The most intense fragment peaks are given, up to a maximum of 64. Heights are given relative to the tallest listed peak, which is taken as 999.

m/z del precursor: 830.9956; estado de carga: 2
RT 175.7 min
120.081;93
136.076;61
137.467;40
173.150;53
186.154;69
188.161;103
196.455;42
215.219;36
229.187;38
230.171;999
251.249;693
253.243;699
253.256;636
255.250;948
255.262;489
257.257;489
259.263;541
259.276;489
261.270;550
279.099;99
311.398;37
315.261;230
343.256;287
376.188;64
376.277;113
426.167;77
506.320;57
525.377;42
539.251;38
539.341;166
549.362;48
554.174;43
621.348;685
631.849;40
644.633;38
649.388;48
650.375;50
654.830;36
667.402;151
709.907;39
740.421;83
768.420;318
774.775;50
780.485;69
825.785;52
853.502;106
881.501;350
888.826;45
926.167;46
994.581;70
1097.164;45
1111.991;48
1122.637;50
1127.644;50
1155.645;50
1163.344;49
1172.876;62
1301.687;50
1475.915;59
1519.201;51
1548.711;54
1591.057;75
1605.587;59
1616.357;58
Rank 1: [+229.1629]-LYDFLIQYK[+229.1629] - very high, 99%
Backbone bonds with an ion: 8 of 8
Precursor neutral mass: 1659.977 Da
Interpreted peaks: 120.08 Imm-F; 136.08 Imm-Y; 230.17 whole tag; 315.26 a1; 343.26 b1; 376.19 internal DFL; 376.28 y1; 426.17 internal YDF; 506.32 b2; 539.25 internal YDFL; 539.34 y2; 621.35 b3; 649.39 y3-H2O; 650.38 y3-NH3; 667.40 y3; 740.42 a4; 768.42 b4; 780.49 y4; 853.50 a5; 881.50 b5; 994.58 b6; 1122.64 b7

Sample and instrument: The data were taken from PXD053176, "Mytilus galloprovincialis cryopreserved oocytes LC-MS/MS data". The sample derives from Mytilus galloprovincialis. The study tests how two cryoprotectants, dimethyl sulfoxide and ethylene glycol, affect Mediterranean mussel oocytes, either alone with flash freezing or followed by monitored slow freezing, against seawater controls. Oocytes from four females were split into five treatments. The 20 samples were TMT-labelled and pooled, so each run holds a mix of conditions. Sample details: material: oocytes; multiplexed conditions: seawater control, DMSO 1.5 M, ethylene glycol 1.5 M, each cryoprotectant with flash freezing or monitored slow freezing; fraction: 8. Proteolytic enzyme: trypsin. Spectra were acquired on LTQ Orbitrap Elite.